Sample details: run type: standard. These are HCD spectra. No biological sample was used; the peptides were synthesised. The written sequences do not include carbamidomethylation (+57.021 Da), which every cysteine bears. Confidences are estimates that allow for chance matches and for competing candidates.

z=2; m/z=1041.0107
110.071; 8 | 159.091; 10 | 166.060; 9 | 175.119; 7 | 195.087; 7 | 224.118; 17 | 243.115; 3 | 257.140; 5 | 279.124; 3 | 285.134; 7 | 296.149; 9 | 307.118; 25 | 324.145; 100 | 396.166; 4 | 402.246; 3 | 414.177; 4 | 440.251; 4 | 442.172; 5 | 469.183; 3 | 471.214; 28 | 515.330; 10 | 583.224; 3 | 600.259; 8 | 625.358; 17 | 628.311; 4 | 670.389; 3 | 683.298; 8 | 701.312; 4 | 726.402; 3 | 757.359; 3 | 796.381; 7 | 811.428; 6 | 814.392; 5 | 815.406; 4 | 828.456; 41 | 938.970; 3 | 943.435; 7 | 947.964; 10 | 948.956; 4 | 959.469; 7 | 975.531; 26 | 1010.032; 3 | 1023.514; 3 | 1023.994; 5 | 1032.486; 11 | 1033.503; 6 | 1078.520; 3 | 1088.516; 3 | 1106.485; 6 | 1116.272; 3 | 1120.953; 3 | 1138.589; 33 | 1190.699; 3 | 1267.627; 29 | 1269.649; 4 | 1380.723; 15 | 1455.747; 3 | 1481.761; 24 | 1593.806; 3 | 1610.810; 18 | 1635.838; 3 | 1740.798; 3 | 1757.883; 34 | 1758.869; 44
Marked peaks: {"imm(H)": 110.071, "imm(W)": 159.091, "y1": 175.119, "int. HF-CO": 257.140, "int. HF": 285.134, "a2": 296.149, "b2": 324.145, "int. HFE-H2O": 396.166, "y4": 402.246, "int. HFE": 414.177, "b3": 471.214, "y5": 515.330, "b4": 600.259, "b5-H2O": 683.298, "b5": 701.312, "b6-H2O": 796.381, "y8-NH3": 811.428, "b6": 814.392, "y8": 828.456, "y16-H2O²⁺": 938.970, "b7": 943.435, "y16²⁺": 947.964, "y9": 975.531, "parent-NH3²⁺": 1032.486, "b8": 1106.485, "y10": 1138.589, "y11": 1267.627, "y12": 1380.723, "y13": 1481.761, "y14-NH3": 1593.806, "y14": 1610.810, "y15": 1757.883}
Top hit: WHFETLEYFPSELGGLR
Estimated confidence: near certain, 99%
Other candidates: none in contention
Modifications: none
Chemical formula: C99H137N23O27
Matched intensity: 70%
Bond coverage: 12 of 16